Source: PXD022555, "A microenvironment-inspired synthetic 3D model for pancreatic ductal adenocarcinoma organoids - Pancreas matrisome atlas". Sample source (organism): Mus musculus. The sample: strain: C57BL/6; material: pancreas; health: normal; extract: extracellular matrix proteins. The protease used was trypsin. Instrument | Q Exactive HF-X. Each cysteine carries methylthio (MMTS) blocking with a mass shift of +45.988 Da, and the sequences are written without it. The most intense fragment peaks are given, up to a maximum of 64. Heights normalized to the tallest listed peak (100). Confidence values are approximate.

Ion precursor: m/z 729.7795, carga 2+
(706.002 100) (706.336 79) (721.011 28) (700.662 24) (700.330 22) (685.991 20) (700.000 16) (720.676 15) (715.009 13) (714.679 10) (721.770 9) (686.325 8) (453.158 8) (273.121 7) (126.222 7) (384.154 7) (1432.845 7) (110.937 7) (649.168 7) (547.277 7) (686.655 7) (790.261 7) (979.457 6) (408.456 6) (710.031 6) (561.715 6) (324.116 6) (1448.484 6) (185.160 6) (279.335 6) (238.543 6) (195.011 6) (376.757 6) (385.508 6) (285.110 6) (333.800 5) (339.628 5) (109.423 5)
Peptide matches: {"QSGQCLDIDECR": "90%"}
Intensity explained: 6%
Bond coverage: 3 of 11
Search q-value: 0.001
From protein: Fibulin-5 (Fbln5, Q9WVH9)
Organism: Mus musculus
Neutral mass: 1457.544 Da
What each peak is: 324.12 [y2] | 453.16 [y3] | 273.12 [b3] | 384.15 [b4-NH3]